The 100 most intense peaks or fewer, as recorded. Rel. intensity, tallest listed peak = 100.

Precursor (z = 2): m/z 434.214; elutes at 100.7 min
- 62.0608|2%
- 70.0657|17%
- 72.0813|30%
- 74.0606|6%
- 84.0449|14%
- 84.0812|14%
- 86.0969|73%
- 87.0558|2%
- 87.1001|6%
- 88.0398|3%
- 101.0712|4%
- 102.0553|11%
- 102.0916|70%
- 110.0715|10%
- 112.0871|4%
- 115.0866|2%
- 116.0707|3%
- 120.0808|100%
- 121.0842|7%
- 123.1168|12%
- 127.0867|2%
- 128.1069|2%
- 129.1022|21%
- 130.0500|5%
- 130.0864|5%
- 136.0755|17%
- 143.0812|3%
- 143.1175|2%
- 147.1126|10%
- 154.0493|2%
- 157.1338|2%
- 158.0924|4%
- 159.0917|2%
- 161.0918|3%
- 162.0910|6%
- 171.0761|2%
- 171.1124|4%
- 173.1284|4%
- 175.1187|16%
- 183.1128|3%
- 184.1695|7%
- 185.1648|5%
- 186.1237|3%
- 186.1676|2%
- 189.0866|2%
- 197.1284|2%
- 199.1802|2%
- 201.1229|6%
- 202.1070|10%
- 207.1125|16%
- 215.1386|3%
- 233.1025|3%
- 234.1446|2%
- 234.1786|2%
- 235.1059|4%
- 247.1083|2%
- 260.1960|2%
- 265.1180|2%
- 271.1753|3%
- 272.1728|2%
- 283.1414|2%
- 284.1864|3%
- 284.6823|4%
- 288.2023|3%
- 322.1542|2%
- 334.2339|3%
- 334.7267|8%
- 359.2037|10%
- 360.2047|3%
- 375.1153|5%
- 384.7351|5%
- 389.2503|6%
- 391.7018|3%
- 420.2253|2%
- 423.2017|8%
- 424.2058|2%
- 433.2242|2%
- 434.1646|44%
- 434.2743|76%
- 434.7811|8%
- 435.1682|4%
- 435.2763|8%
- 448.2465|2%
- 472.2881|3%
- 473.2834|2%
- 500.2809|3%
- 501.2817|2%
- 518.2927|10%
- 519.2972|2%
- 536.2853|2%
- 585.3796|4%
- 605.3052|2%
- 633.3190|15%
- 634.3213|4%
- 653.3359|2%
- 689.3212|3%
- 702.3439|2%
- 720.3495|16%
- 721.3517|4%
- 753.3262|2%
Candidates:
1) FSDETLR (near certain, 99%)
Monoisotopic mass: 866.4134 Da
Explained intensity: 38%
Bonds covered: 6 of 6
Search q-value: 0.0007
Protein: hexokinase (hk1, Q7ZUM3)
Position in protein: 31-37
Species: Danio rerio
What each peak is: 120.0808 is Imm-F | 86.0969 is Imm-L/I | 207.1125 is a_2 | 720.3495 is y_6 | 175.1187 is y_1 | 633.3190 is y_5 | 84.0449 is Imm-E-H2O | 102.0553 is Imm-E | 518.2927 is y_4 | 121.0842 is Imm-F isotope | 87.1001 is Imm-L/I isotope | 74.0606 is Imm-T | 389.2503 is y_3 | 235.1059 is b_2 | 721.3517 is y_6 isotope | 112.0871 is Imm-R-NH3 | 158.0924 is y_1-NH3 | 634.3213 is y_5 isotope | 271.1753 is y_2-NH3 | 88.0398 is Imm-D | 288.2023 is y_2 | 500.2809 is y_4-H2O | 519.2972 is y_4 isotope | 702.3439 is y_6-H2O | 501.2817 is y_4-H2O isotope

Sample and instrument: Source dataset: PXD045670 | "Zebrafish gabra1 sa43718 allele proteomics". Species of origin: Danio rerio. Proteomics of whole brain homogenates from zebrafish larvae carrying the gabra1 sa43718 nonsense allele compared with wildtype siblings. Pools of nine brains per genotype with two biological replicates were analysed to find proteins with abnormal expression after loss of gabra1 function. The sample: material: whole brain homogenate. The protease here was trypsin. Instrument used: Q Exactive.